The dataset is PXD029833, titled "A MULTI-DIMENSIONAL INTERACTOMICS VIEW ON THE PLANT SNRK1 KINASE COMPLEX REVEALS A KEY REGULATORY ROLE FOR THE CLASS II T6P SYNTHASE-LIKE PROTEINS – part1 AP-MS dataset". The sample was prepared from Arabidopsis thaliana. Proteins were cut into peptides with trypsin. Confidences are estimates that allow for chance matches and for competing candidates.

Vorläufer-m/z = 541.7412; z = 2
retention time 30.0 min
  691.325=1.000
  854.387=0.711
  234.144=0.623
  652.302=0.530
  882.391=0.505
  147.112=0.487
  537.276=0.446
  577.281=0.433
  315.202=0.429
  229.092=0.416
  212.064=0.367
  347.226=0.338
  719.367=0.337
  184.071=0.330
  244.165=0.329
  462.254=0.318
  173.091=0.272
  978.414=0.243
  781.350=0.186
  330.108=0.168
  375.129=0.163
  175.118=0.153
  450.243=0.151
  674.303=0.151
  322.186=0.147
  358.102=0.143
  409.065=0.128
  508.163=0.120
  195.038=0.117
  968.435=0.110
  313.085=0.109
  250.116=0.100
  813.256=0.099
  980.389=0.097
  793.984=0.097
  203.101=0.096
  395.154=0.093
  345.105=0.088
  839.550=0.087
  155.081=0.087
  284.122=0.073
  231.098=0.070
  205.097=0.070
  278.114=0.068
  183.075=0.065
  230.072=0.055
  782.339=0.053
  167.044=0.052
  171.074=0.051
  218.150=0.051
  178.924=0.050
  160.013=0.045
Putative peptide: NNYNDDLSK
Match probability: 99%
Other possibilities: nothing close
PTMs: none; Elemental formula: C44H67N13O19; Residues the ladder does not order: none
Matched peaks: y6 at 691.325, y7 at 854.387, y2 at 234.144, y1 at 147.112, y5 at 577.281, b2 at 229.092, b2-NH3 at 212.064, y3 at 347.226, y4 at 462.254, b3-NH3 at 375.129, y6-NH3 at 674.303, internal YNDD at 508.163, y8 at 968.435, internal NY-CO at 250.116, internal NDD at 345.105, internal NY at 278.114